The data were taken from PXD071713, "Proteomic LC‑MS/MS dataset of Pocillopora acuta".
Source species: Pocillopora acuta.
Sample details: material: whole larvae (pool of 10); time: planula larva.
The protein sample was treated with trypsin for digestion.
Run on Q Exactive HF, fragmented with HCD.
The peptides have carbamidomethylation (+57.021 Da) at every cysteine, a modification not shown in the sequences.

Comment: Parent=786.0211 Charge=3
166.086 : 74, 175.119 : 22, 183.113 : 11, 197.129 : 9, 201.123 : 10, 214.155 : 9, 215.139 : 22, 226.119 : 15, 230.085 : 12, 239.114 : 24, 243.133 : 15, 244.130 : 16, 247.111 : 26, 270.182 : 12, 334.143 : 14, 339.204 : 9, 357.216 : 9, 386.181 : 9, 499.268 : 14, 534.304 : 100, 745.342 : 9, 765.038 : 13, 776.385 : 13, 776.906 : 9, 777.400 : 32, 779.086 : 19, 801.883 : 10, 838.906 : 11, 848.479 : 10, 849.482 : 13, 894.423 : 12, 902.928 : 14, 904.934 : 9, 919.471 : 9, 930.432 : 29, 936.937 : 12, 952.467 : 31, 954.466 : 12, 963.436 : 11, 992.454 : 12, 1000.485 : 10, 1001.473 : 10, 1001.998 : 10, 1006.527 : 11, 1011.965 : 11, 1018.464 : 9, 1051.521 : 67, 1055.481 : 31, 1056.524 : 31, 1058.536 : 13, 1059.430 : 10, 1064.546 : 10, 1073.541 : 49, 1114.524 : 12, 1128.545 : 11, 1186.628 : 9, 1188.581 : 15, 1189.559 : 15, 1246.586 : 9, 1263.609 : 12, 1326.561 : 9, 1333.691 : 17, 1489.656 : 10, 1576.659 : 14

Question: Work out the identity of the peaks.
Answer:
175.119,y1 +R
534.304,y4 +PVY
954.466,y8
1051.521,y9 +P
1188.581,y10 +H
745.342,y13²⁺ +DAD
801.883,y14²⁺ +L
930.432,y17²⁺ +GAE
1011.965,y18²⁺ +Y
1055.481,y19²⁺ +S
247.111,b2 +VM[Oxidation]
334.143,b3 +S
183.113,b2-CH4SO

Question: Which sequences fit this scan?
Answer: {"VM[Oxidation]SYGAELDADHPGFTDPVYR": "firm, 99%"}